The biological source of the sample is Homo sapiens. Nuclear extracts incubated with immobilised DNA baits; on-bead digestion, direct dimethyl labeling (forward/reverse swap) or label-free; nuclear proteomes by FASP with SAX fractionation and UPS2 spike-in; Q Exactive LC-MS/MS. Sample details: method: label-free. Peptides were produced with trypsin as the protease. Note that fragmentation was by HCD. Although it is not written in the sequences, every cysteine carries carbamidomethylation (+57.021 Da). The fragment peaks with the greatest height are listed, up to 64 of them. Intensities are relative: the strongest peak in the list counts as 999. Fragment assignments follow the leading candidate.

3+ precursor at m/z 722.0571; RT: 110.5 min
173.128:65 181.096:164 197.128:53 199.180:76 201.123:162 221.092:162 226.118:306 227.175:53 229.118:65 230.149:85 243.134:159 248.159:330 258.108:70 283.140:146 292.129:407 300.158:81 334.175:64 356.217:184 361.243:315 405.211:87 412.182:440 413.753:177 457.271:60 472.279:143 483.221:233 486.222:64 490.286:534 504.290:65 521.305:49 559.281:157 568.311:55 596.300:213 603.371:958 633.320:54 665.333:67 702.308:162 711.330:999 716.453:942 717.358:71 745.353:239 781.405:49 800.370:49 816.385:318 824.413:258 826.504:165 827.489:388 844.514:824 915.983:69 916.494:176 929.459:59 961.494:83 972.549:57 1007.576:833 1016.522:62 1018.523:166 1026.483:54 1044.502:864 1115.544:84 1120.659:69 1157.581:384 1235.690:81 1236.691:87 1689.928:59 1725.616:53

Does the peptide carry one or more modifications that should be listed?
Modifications to report: none.

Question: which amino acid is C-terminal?
Residue: lysine (K).

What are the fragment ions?
248.159 → y2+
361.243 → y3+
490.286 → y4+
603.371 → y5+
716.453 → y6+
844.514 → y7+
1007.576 → y8+
504.290 → y8++
1120.659 → y9+
1235.690 → y10+
915.983 → y16++
972.549 → y17++
221.092 → b2+
334.175 → b3+
559.281 → b5+
745.353 → b7+
816.385 → b8+
929.459 → b9+
1044.502 → b10+
1157.581 → b11+
230.149 → y2-H2O+
472.279 → y4-H2O+
826.504 → y7-H2O+
827.489 → y7-NH3+
413.753 → y7-H2O++
1026.483 → b10-H2O+
717.358 → a7+
199.180 → II-CO internal
201.123 → LD-CO internal
226.118 → PQ internal
227.175 → II internal
229.118 → LD internal
243.134 → IE internal
258.108 → GEA internal
283.140 → PQG internal
292.129 → YQ internal
356.217 → IIE internal
405.211 → IYQ internal
412.182 → PQGE internal
483.221 → PQGEA internal
596.300 → PQGEAL internal
1236.691 → y10+ iso1

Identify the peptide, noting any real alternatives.
YGIPQGEALDIYQIIELTK [almost certain]

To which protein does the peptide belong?
DNA polymerase subunit gamma-1 (POLG, P54098), residues 1210 to 1228.

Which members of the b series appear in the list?
b2, b3, b5, b7, b8, b9, b10 and b11.

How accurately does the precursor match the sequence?
With a calculated m/z of 722.0561, the error comes to +1.4 ppm.

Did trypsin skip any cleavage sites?
None were missed.